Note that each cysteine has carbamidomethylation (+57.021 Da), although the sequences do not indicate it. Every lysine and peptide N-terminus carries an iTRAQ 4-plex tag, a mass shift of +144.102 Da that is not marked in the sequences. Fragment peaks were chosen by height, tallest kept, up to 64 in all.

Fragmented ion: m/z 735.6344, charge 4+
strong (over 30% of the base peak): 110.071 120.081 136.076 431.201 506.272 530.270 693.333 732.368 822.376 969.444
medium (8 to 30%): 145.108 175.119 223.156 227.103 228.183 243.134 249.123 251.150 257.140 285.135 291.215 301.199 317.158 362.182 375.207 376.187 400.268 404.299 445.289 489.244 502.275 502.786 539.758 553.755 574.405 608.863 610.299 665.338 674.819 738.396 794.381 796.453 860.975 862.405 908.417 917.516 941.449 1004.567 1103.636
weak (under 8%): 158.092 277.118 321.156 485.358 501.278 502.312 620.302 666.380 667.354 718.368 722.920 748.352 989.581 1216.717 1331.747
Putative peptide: GDNVYEFHLEFLDLVKPEPAYR
Assignment confidence: 99%
PTMs: only the fixed ones | Chemical formula: C132[13C]6H203N31[15N]2O38 | Matched intensity: 86% | Cleavages seen: 17 of 21 | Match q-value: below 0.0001
Labelled peaks:
175.12  y1
506.27  y4
732.37  y6
1004.57  y7
502.79  y7^2
1103.64  y8
1216.72  y9
608.86  y9^2
1331.75  y10
666.38  y10^2
722.92  y11^2
796.45  y12^2
860.98  y13^2
917.52  y14^2
317.16  b2
431.20  b3
530.27  b4
693.33  b5
822.38  b6
969.44  b7
553.76  b8^2
610.30  b9^2
674.82  b10^2
748.35  b11^2
862.41  b13^2
158.09  y1-NH3
321.16  y2-NH3
489.24  y4-NH3
502.28  a4
665.34  a5
794.38  a6
941.45  a7
223.16  internal-HL-CO
227.10  internal-PE
243.13  internal-LE
249.12  internal-EF-CO
251.15  internal-HL
257.14  internal-FH-CO
277.12  internal-EF
285.14  internal-FH
376.19  internal-FLD
485.36  internal-LVK
110.07  imm H
120.08  imm F
136.08  imm Y
145.11  cleaved tag

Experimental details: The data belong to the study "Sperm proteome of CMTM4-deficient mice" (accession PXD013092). Organism: Mus musculus. The sample: material: sperm; itraq mix: Cmtm4 knockout and wild type. The peptides result from digestion with trypsin. Mass spectrometer: Q Exactive.